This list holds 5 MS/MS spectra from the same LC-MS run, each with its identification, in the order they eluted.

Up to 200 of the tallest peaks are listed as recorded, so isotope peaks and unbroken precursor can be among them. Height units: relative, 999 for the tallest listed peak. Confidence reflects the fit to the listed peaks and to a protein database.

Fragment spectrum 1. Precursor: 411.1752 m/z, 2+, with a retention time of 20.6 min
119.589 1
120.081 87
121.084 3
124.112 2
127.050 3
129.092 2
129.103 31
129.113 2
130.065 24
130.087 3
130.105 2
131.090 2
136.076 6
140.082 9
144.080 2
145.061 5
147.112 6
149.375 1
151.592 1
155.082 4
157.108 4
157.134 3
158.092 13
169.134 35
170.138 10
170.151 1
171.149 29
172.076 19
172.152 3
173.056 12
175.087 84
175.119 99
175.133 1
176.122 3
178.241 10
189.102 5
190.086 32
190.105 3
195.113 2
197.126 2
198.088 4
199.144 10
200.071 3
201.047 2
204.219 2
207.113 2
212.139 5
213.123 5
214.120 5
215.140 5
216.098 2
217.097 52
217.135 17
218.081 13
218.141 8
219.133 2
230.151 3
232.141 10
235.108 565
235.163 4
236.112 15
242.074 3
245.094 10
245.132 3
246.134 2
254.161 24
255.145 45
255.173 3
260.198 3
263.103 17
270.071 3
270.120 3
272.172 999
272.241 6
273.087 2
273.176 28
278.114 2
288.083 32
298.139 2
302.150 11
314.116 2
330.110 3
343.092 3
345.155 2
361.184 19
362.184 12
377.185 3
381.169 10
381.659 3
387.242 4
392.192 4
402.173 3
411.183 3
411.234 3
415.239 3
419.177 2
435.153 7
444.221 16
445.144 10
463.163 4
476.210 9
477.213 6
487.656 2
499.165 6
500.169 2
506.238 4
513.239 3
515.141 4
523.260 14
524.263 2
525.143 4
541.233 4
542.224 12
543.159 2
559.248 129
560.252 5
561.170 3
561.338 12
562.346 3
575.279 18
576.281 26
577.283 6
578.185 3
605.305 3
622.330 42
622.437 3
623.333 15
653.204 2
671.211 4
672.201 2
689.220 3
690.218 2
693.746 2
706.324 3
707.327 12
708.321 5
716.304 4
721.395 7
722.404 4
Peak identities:
y1 +R	175.119
y2 +P	272.172
y4 +GD	444.221
y5 +N(deam)	559.248
b2 +DF	263.103
b4 +N(deam)G	435.153
y1-H2O	157.108
y1-NH3	158.092
y2-H2O	254.161
y2-NH3	255.145
y5-H2O	541.233
y5-NH3	542.224
b2-H2O	245.094
a2	235.108
precursor-H2O++	402.173
internal N(deam)G-CO	145.061
internal N(deam)G	173.056
internal N(deam)GD	288.083
imm F	120.081
imm R	129.113
imm F M+1	121.084
y1 M+1	176.122
a2 M+1	236.112
y2 M+1	273.176
y5 M+1	560.252
Best match: DFN(deam)GDPR
Confidence in the match: very high, 98%
Intensity explained: 71%; Backbone bonds with an ion: 5 of 6; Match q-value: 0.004; Neutral mass: 820.336 Da; Order taken from the database: D1-F2

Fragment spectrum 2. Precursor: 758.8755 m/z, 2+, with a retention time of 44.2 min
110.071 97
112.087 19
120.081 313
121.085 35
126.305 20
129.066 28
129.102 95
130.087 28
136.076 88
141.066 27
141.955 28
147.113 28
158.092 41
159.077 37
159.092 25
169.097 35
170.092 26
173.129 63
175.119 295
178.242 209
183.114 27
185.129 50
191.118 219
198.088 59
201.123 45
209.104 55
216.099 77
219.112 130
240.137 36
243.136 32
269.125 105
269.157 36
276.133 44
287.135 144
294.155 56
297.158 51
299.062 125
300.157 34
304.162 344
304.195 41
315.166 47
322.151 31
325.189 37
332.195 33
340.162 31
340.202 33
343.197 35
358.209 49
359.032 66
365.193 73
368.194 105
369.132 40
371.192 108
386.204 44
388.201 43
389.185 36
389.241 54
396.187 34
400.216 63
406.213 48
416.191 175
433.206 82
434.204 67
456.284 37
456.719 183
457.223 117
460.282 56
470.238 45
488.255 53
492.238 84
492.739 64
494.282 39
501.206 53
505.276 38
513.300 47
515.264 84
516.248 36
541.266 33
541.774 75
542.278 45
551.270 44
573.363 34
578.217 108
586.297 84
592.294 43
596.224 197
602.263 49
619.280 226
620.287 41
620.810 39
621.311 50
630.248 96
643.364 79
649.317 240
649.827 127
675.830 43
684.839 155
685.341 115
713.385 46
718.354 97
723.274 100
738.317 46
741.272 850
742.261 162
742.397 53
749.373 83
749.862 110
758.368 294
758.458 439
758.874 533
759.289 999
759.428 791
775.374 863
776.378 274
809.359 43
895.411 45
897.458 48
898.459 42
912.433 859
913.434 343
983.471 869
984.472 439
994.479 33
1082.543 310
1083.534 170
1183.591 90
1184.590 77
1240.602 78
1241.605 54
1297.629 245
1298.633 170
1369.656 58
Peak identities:
y1 +R	175.119
y2 +E	304.162
y3 +E	433.206
y4 +W	619.280
y5 +V	718.354
y6 +G	775.374
y7 +H	912.433
y7++	456.719
y8 +A	983.471
y8++	492.238
y9 +V	1082.543
y9++	541.774
y10 +T	1183.591
y10++	592.294
y11 +G	1240.602
y11++	620.810
y12 +G	1297.629
y12++	649.317
y13++ +A	684.839
b2 +FA	219.112
b3 +G	276.133
b5 +GT	434.204
b8++ +VAH	371.192
b10 +GV	897.458
y1-NH3	158.092
y2-NH3	287.135
y4-NH3	602.263
y7-NH3	895.411
y13-H2O++	675.830
b5-H2O	416.191
b6-H2O	515.264
b7-H2O	586.297
a2	191.118
precursor-H2O++	749.373
precursor-NH3++	749.862
precursor++	758.368
internal AG	129.066
internal GT-H2O	141.066
internal GT	159.077
internal TV-CO	173.129
internal TV-H2O	183.114
internal GGT-H2O	198.088
internal TV	201.123
internal AH	209.104
internal GGT	216.099
internal HGV	294.155
internal GGTV	315.166
internal VAHG	365.193
imm H	110.071
imm R-NH3	112.087
imm F	120.081
imm W	159.092
imm F M+1	121.085
y7++ M+1	457.223
y8++ M+1	492.739
y9++ M+1	542.278
y4 M+1	620.287
y11++ M+1	621.311
y13++ M+1	685.341
precursor++ M+1	758.874
y6 M+1	776.378
b10 M+1	898.459
y7 M+1	913.434
y8 M+1	984.472
y10 M+1	1184.590
y11 M+1	1241.605
y12 M+1	1298.633
Best match: FAGGTVAHGVWEER isolated at M+1
Confidence in the match: very high, 99%
Intensity explained: 61%; Backbone bonds with an ion: 13 of 13; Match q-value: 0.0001; Neutral mass: 1515.736 Da (M+1 peak); Order taken from the database: none

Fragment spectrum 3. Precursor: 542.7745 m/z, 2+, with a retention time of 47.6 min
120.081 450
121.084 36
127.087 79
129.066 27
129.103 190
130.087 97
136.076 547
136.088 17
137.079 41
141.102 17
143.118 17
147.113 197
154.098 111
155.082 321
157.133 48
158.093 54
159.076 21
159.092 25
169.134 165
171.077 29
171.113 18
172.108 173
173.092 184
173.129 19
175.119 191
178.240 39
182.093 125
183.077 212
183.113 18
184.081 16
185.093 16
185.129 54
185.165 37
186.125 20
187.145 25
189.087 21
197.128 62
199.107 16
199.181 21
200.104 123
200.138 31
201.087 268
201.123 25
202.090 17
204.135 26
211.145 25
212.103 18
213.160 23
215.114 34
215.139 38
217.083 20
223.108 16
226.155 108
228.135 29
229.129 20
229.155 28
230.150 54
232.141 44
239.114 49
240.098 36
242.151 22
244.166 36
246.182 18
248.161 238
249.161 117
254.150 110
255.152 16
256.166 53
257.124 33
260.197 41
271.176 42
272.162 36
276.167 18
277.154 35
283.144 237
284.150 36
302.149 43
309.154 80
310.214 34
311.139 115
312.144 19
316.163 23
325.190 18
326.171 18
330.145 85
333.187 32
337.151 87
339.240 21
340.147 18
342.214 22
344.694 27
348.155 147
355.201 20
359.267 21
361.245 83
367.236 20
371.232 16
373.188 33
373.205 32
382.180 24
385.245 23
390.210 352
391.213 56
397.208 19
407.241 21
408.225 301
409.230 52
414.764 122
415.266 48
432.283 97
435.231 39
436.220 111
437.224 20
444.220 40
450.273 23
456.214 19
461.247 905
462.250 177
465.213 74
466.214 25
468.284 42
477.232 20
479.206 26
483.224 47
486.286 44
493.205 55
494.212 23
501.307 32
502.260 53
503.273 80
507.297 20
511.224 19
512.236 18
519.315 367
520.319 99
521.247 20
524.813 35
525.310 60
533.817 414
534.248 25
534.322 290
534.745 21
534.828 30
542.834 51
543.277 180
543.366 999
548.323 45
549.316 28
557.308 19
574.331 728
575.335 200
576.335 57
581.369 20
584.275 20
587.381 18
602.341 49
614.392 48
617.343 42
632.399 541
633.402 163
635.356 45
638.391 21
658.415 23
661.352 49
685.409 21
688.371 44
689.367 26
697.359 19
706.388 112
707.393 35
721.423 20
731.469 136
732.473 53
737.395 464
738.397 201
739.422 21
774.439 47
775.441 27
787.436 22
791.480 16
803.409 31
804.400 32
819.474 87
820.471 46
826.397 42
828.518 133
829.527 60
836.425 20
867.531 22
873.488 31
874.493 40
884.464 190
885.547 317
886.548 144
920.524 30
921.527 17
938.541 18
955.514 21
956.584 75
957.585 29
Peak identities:
y1 +R	175.119
y2 +G	232.141
y3 +T	333.187
y4 +G	390.210
y5 +A	461.247
y6 +I	574.331
y7 +Y	737.395
y8 +F	884.464
b2 +EA	201.087
b3 +F	348.155
b4 +Y	511.224
y1-NH3	158.093
y2-NH3	215.114
y3-NH3	316.163
y5-NH3	444.220
y6-NH3	557.308
b2-H2O	183.077
b3-H2O	330.145
b4-H2O	493.205
a2	173.092
a4	483.224
internal IAG	242.151
internal AFY	382.180
imm F	120.081
imm Y	136.076
imm F M+1	121.084
imm Y M+1	137.079
b2-H2O M+1	184.081
b2 M+1	202.090
y4 M+1	391.213
y5 M+1	462.250
b4-H2O M+1	494.212
y6 M+1	575.335
y6 M+2	576.335
y7 M+1	738.397
Best match: EAFYIAGTGR
Confidence in the match: very high, 99%
Intensity explained: 35%; Backbone bonds with an ion: 8 of 9; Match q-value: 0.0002; Neutral mass: 1083.534 Da; Order taken from the database: E1-A2

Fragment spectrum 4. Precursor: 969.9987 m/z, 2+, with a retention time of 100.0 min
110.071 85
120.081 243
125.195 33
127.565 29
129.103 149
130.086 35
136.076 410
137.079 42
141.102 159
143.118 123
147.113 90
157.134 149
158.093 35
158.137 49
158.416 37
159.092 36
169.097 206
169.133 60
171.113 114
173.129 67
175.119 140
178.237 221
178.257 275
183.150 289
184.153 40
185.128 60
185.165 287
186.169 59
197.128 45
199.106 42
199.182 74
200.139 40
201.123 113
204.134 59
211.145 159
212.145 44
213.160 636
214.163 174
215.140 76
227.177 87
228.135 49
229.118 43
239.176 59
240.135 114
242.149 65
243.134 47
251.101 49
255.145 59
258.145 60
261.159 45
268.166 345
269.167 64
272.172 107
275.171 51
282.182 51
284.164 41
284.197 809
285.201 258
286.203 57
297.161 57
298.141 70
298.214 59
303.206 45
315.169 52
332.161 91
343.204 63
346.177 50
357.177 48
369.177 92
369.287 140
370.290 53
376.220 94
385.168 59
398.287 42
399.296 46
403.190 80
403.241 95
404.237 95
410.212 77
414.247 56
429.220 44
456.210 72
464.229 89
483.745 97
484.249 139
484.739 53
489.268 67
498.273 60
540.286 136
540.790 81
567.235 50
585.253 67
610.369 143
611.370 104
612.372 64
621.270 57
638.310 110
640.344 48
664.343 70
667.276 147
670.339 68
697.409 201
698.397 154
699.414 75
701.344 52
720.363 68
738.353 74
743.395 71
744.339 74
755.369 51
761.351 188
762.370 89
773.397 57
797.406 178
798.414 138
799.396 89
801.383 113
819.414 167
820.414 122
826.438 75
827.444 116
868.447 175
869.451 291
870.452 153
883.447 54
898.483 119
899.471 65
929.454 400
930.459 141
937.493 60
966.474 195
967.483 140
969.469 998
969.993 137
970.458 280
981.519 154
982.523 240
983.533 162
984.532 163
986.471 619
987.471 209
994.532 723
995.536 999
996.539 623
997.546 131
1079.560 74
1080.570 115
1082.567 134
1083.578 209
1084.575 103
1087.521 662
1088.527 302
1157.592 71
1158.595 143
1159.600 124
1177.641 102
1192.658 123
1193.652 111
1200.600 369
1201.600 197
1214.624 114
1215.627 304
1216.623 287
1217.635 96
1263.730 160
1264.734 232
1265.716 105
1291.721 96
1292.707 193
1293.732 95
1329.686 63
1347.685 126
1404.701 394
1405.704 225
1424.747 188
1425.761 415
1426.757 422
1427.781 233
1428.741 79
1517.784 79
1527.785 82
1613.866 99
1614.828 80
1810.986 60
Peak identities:
y1 +R	175.119
y4 +ASM	464.229
y9	929.454
y10 +G	986.471
y11 +T	1087.521
y12 +L	1200.600
y13 +F	1347.685
y14 +G	1404.701
y15 +L	1517.784
b2 +GI	171.113
b12	1177.641
y1-NH3	158.093
y7-NH3	744.339
y10-H2O++	484.739
b7-H2O	720.363
b16-H2O	1527.785
b17-H2O	1614.828
a2	143.118
internal APA	240.135
internal SLG	258.145
internal PAE	298.141
internal APAE	369.177
internal PAEAS	456.210
imm F	120.081
imm Y	136.076
imm Y M+1	137.079
y9 M+1	930.459
y10 M+1	987.471
y11 M+1	1088.527
y12 M+1	1201.600
y14 M+1	1405.704
Best match: GIYSLGFLTGPAPAEASMR isolated at M+1
Confidence in the match: very high, 99%
Intensity explained: 21%; Backbone bonds with an ion: 11 of 18; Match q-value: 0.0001; Neutral mass: 1937.983 Da (M+1 peak); Order taken from the database: G1-I2, Y3-S4, P11-A12, P13-E15, A16-M18

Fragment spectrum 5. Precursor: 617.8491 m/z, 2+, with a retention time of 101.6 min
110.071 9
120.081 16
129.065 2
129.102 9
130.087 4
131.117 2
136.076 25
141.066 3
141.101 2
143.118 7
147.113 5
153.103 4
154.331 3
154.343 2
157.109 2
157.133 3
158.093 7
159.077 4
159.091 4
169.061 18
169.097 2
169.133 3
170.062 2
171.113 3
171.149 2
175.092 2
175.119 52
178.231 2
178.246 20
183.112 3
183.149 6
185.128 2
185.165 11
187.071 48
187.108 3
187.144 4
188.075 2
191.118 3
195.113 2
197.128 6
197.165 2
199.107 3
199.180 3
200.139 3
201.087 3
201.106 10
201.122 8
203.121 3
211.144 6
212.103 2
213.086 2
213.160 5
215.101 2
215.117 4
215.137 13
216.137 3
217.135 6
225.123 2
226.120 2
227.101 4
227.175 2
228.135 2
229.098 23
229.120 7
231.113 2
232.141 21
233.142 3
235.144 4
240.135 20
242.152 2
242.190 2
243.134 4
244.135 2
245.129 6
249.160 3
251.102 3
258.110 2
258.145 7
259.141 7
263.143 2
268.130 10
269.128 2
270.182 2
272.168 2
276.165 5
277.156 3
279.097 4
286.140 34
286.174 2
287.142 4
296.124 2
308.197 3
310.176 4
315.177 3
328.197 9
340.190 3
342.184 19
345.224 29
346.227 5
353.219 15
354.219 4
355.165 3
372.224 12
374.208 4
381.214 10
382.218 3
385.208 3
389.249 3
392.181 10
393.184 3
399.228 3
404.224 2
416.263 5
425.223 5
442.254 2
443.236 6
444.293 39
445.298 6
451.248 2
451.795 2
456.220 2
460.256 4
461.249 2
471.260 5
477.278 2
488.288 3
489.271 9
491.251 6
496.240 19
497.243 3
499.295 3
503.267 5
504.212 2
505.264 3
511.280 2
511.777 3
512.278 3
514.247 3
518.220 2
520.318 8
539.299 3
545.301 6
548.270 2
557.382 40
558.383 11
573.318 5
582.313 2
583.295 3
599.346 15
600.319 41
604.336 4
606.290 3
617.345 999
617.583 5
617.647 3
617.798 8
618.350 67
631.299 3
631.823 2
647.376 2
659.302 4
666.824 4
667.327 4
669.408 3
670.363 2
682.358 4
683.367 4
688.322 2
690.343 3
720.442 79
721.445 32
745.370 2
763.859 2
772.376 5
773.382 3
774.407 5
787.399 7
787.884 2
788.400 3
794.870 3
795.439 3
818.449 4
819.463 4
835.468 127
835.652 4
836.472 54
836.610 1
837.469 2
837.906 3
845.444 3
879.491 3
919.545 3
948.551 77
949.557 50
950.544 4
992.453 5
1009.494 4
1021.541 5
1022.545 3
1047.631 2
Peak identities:
y1 +R	175.119
y2 +G	232.141
y3 +L	345.224
y4 +V	444.293
y5 +L	557.382
y6 +Y	720.442
y7 +D	835.468
y8 +I	948.551
b2 +EG	187.071
b3 +V	286.140
b4 +I	399.228
b5 +D	514.247
y1-H2O	157.109
y1-NH3	158.093
y2-NH3	215.117
y3-NH3	328.197
y7-NH3	818.449
b2-H2O	169.061
b3-H2O	268.130
b4-H2O	381.214
b5-H2O	496.240
b6-H2O	659.302
a2	159.077
a3	258.145
precursor++	617.345
internal LG-CO	143.118
internal LG	171.113
internal VI-CO	185.165
internal ID-CO	201.122
internal VI	213.160
internal ID	229.120
internal YL-CO	249.160
internal DY-CO	251.102
internal GVI	270.182
internal YL	277.156
internal DY	279.097
internal GVID	385.208
internal IDY	392.181
internal VIDY	491.251
internal IDYL	505.264
imm Y	136.076
b2 M+1	188.075
y2 M+1	233.142
b3 M+1	287.142
y3 M+1	346.227
b4-H2O M+1	382.218
internal IDY M+1	393.184
y4 M+1	445.298
b5-H2O M+1	497.243
y5 M+1	558.383
y6 M+1	721.445
y7 M+1	836.472
y7 M+2	837.469
y8 M+1	949.557
Best match: EGVIDYLVLGR isolated at M+1
Confidence in the match: very high, 99%
Intensity explained: 73%; Backbone bonds with an ion: 9 of 10; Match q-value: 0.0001; Neutral mass: 1233.684 Da (M+1 peak); Order taken from the database: E1-G2

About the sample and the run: Source organism: Moorella thermoacetica ATCC 39073. The sample: strain: ATCC 39073. enzyme=trypsin. Fragment spectra were generated by HCD and measured on Orbitrap Fusion Lumos.